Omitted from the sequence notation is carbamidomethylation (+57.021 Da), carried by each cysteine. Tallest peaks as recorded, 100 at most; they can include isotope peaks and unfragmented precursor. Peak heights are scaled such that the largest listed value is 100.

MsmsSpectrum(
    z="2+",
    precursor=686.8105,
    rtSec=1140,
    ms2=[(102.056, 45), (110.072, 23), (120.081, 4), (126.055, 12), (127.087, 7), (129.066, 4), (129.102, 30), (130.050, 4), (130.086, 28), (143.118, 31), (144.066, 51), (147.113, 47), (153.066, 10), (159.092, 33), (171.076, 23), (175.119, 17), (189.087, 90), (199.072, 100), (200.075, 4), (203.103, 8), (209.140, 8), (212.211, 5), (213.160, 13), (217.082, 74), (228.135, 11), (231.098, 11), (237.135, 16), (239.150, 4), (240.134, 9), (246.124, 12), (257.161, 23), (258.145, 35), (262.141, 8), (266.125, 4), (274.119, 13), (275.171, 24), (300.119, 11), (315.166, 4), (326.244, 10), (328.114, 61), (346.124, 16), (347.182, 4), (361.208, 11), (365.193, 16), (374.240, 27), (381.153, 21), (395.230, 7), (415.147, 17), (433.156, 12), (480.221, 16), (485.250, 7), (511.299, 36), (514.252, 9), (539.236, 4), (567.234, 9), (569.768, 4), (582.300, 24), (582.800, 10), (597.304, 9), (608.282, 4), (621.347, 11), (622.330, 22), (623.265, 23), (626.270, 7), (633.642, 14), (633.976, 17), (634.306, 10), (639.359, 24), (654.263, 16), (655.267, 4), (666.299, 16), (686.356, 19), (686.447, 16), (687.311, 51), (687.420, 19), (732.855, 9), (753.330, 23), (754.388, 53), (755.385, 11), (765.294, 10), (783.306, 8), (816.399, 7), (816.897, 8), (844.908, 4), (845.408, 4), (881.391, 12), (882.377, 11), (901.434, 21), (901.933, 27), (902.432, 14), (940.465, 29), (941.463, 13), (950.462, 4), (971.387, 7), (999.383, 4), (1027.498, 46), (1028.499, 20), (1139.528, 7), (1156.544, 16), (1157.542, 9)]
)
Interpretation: DTESWDQHVQK (prob. 99%)
Monoisotopic mass: 1371.6055 Da; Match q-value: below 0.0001; Protein: Sodium/potassium-transporting ATPase subunit beta-2 (ATP1B2, P14415); Position in protein: 99-109; Protein's organism: Homo sapiens
Fragment assignments:
102.056: Imm-E
110.072: Imm-H
129.102: y1-H2O
130.086: y1-NH3
147.113: y1
159.092: Imm-W
189.087: a2
199.072: b2-H2O
200.075: b2-H2O M+1
203.103: int TE-CO
209.140: int HV-CO
217.082: b2
228.135: int VQ
231.098: int TE
237.135: int HV
246.124: int SW-CO
257.161: y2-H2O
258.145: y2-NH3
266.125: int QH
274.119: int SW
275.171: y2
328.114: b3-H2O
346.124: b3
365.193: int QHV
374.240: y3
381.153: int DQH
415.147: b4-H2O
433.156: b4
480.221: int DQHV
511.299: y4
514.252: y8²⁺
567.234: int WDQH
569.768: y9-H2O²⁺
622.330: y5-NH3
639.359: y5
754.388: y6
755.385: y6 M+1
940.465: y7
941.463: y7 M+1
971.387: a8
999.383: b8
1027.498: y8
1028.499: y8 M+1
1156.544: y9
1157.542: y9 M+1

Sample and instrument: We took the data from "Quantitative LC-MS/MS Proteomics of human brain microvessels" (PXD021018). Source organism: Homo sapiens. Sample conditions: material: brain microvessels; extract: tryptic peptides (FASP). Peptides were produced with trypsin as the protease. Run on Q Exactive HF, fragmented with HCD.